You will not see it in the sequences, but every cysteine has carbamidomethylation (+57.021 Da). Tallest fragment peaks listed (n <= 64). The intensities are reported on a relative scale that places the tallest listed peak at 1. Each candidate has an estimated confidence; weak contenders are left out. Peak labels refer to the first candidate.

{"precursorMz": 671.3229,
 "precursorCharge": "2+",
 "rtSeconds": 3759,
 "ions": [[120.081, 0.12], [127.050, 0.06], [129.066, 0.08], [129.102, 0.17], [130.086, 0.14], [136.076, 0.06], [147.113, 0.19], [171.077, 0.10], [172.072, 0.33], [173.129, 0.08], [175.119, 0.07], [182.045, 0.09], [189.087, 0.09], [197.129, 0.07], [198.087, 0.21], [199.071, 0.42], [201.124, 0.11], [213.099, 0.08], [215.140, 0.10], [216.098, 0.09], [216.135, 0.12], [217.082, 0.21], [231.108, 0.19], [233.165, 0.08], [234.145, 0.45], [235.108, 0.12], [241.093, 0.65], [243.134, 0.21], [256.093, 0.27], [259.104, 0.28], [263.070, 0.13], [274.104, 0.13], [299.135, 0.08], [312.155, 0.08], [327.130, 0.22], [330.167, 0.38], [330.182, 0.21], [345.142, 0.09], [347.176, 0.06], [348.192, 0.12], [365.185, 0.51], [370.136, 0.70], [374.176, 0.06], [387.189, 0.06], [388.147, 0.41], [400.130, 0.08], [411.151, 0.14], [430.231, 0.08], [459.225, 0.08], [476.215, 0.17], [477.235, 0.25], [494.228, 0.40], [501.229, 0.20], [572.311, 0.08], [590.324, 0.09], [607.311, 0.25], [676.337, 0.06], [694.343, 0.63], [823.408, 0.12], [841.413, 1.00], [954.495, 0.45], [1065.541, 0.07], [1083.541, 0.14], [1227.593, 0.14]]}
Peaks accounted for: 841.413 y(7) | 370.136 b(4)-H2O | 241.093 b(3)-H2O | 694.343 y(6) | 365.185 y(3) | 234.145 y(2) | 954.495 y(8) | 199.071 internal-SE-H2O | 388.147 b(4) | 494.228 y(4) | 330.167 internal-SEI | 172.072 b(2) | 259.104 b(3) | 256.093 internal-GSE-H2O | 477.235 internal-SEIF | 607.311 y(5) | 217.082 internal-SE | 243.134 internal-EI | 330.182 internal-IFS-H2O | 501.229 b(5) | 231.108 a(3) | 147.113 y(1) | 129.102 y(1)-H2O | 476.215 y(4)-H2O | 1083.541 y(9) | 130.086 y(1)-NH3 | 1227.593 y(11) | 274.104 internal-GSE | 235.108 internal-FS | 348.192 internal-IFS | 823.408 y(7)-H2O | 120.081 F immonium | 216.135 y(2)-H2O | 201.124 internal-SL | 215.140 internal-EI-CO | 189.087 internal-SE-CO | 312.155 internal-SEI-H2O | 173.129 internal-SL-CO | 347.176 y(3)-H2O | 374.176 internal-LEM | 676.337 y(6)-H2O | 387.189 internal-GSEI
Leading candidate: (+43.01)-AGSEIFSLEMSK - confident, 99%
PTMs: carbamylation on the N-terminus; Chemical formula: C57H92N14O21S; Calculated monoisotopic mass: 1340.6282 Da; Mass error: +2.3 ppm; Cleavages seen: 11 of 11; From protein: RuvB-like 2 (RUVBL2, Q9Y230); Residues: 104-115; Measured neutral mass: 1340.631 Da

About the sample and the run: In terms of species, the sample is from Homo sapiens. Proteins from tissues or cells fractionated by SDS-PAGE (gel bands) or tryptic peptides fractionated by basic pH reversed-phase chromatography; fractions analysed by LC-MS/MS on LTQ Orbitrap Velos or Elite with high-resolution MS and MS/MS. The sample: clinical group: histologically normal; time: adult; material: monocytes; extract: basic reversed-phase peptide fractionation; method: basic reversed-phase fractionation, LTQ Orbitrap Elite; fraction: 12. The technique used to fragment the peptides was HCD.